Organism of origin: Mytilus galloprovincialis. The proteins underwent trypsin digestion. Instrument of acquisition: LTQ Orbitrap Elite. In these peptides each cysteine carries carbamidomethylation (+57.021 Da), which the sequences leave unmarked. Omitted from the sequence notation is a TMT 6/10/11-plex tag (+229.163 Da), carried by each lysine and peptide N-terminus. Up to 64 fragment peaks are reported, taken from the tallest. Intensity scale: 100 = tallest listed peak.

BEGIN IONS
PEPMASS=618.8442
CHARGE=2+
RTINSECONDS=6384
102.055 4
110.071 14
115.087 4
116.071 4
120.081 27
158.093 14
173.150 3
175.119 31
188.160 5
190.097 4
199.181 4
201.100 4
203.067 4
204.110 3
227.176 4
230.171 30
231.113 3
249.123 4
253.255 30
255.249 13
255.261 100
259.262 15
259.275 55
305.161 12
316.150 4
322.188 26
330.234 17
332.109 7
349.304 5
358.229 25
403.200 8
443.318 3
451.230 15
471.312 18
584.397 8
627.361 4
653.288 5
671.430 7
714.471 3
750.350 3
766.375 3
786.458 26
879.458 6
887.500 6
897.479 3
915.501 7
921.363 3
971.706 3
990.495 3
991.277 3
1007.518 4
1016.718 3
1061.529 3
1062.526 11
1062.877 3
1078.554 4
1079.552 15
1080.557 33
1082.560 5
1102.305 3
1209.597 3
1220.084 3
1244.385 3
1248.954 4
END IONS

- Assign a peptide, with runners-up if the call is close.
  QLLSDEFR
Confidence in the match: secure, 99%

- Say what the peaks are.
  102.055 (E immonium), 120.081 (F immonium), 158.093 (y1-NH3), 175.119 (y1), 230.171 (tag ion), 305.161 (y2-NH3), 316.150 (internal-LSD), 322.188 (y2), 330.234 (a1), 332.109 (internal-SDE), 358.229 (b1), 443.318 (a2), 451.230 (y3), 471.312 (b2), 584.397 (b3), 653.288 (y5), 671.430 (b4), 766.375 (y6), 786.458 (b5), 879.458 (y7), 887.500 (a6), 915.501 (b6)

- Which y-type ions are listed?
  y1, y2, y3, y5, y6 and y7.